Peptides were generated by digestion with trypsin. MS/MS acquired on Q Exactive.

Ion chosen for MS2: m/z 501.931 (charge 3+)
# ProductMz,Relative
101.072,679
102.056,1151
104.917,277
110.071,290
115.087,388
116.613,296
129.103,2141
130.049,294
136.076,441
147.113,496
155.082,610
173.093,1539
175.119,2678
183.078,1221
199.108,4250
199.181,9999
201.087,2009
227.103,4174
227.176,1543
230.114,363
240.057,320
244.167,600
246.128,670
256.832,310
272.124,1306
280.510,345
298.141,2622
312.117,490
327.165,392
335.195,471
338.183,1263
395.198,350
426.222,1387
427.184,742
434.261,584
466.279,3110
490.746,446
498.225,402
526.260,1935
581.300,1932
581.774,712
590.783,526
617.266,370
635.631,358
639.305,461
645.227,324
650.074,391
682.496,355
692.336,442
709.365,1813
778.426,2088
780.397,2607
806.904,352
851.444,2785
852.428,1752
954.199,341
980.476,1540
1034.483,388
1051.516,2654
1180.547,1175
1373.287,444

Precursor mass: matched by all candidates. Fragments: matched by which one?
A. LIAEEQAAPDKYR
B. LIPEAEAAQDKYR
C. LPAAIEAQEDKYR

B fits best. Ion matches (b and y): 6 for A, 16 for B and 4 for C.

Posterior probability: 0.99
Marked peaks: 199.181 a2, 199.108 PE-CO internal, 227.103 PE internal, 466.279 y3, 851.444 y7, 175.119 y1, 1051.516 y9, 298.141 PEA internal, 780.397 y6, 201.087 EA internal, 526.260 y9 2+, 581.300 y4, 709.365 y5, 227.176 b2, 980.476 y8, 173.093 EA-CO internal, 426.222 y7 2+, 272.124 AEA internal, 338.183 y2, 183.078 EA-H2O internal, 1180.547 y10, 102.056 E immonium, 427.184 PEAE internal, 581.774 y10-H2O 2+, 101.072 Q immonium, 590.783 y10 2+, 639.305 y11 2+, 490.746 y8 2+, 692.336 y5-NH3, 136.076 Y immonium, 1034.483 y9-NH3